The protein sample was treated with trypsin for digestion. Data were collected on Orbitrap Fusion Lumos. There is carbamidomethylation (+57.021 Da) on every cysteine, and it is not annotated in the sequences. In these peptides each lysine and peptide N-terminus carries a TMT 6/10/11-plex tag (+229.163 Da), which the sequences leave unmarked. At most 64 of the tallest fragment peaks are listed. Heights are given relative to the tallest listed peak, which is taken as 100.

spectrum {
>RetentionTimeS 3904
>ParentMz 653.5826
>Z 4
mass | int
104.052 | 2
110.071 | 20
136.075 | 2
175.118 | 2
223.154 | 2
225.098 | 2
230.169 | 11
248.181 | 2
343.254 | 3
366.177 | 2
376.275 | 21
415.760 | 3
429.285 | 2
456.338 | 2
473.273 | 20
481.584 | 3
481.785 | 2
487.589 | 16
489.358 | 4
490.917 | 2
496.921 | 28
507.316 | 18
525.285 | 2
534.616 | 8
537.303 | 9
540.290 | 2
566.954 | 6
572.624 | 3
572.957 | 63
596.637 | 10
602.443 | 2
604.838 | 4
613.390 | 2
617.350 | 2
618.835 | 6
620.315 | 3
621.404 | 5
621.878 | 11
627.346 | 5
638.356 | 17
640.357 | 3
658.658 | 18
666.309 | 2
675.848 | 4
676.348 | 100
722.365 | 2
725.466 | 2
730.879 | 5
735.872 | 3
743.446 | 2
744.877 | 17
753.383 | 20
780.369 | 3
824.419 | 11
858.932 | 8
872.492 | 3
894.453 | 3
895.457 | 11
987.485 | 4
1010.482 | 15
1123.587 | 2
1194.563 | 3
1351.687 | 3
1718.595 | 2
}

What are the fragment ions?
104.052 (imm(M)), 110.071 (imm(H)), 136.075 (imm(Y)), 230.169 (cleaved tag), 366.177 (int. DHL), 376.275 (y1), 415.760 (b3^2+), 473.273 (b4^2+), 496.921 (b8^3+), 507.316 (y2), 534.616 (b9^3+), 537.303 (b5^2+), 572.957 (b10^3+), 596.637 (b11^3+), 618.835 (b6^2+), 620.315 (b12^3+), 638.356 (y3), 658.658 (b13^3+), 676.348 (b7^2+), 735.872 (b8-H2O^2+), 744.877 (b8^2+), 753.383 (y4), 824.419 (y5), 858.932 (b10^2+), 894.453 (b11^2+), 895.457 (y6), 987.485 (b13^2+), 1010.482 (y7), 1351.687 (b7)

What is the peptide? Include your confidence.
1) NKEDQYDHLDAADMMK: 99%

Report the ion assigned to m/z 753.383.
At m/z 753.383: y4, corresponding to the last 4 residues (DMMK), charge 1+.

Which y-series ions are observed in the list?
y1, y2, y3, y4, y5, y6 and y7.

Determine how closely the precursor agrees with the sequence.
m/z calculated: 653.5829. Resulting error: -0.5 ppm.

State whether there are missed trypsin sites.
Count: 1. Location: after K2.